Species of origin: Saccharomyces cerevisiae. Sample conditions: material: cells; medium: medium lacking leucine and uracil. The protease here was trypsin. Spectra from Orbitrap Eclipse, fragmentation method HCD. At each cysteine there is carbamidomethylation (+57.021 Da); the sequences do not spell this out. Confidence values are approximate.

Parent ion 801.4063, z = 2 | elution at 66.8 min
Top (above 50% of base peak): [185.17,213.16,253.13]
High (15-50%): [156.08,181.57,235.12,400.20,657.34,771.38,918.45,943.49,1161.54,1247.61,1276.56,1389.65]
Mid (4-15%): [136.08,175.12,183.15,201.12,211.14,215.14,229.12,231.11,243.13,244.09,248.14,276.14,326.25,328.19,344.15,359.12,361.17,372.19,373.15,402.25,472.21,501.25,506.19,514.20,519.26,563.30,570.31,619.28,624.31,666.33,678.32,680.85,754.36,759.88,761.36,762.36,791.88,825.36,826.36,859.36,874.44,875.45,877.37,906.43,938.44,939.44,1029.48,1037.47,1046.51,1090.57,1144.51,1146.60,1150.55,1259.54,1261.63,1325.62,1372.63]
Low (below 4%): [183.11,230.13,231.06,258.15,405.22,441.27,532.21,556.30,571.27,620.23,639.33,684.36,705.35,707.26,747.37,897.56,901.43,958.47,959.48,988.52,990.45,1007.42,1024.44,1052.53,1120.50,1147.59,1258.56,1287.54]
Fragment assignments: y1+ at 156.08, y2+ at 253.13, y3+ at 400.20, y4+ at 570.31, y5+ at 657.34, y6+ at 771.38, y7+ at 918.45, y8+ at 1046.51, y9+ at 1161.54, y10+ at 1276.56, y11+ at 1389.65, b2+ at 213.16, b3+ at 326.25, b4+ at 441.27, b5+ at 556.30, b6+ at 684.36, y2-H2O+ at 235.12, y5-H2O+ at 639.33, y6-NH3+ at 754.36, y7-NH3+ at 901.43, y8-NH3+ at 1029.48, y9-NH3+ at 1144.51, y10-H2O+ at 1258.56, y10-NH3+ at 1259.54, y11-NH3+ at 1372.63, a2+ at 185.17, int. ID-CO at 201.12, int. ID at 229.12, int. DD at 231.06, int. DQ at 244.09, int. QF-CO at 248.14, int. SK[Acetyl] at 258.15, int. QF at 276.14, int. VID at 328.19, int. IDD at 344.15, int. DDQ at 359.12, int. NSK[Acetyl] at 372.19, int. SK[Acetyl]F at 405.22, int. IDDQ at 472.21, int. DDQF at 506.19, int. FNSK[Acetyl] at 519.26
Assignment: LVIDDQFNSK[Acetyl]FPH
Confidence: high, 99%
Alternatives: none
Mods: acetylation on K10 | Formula: C74H108N18O22 | Calculated monoisotopic mass: 1600.7886 Da | Matched intensity: 63% | Bond coverage: 11 of 12 | Protein match: Dihydrolipoyl dehydrogenase, mitochondrial (LPD1, P09624) | Position in protein: 328-340 | Neutral mass: 1600.798 Da | Termini: one end was not made by the enzyme | Residues the ladder does not order: L1-V2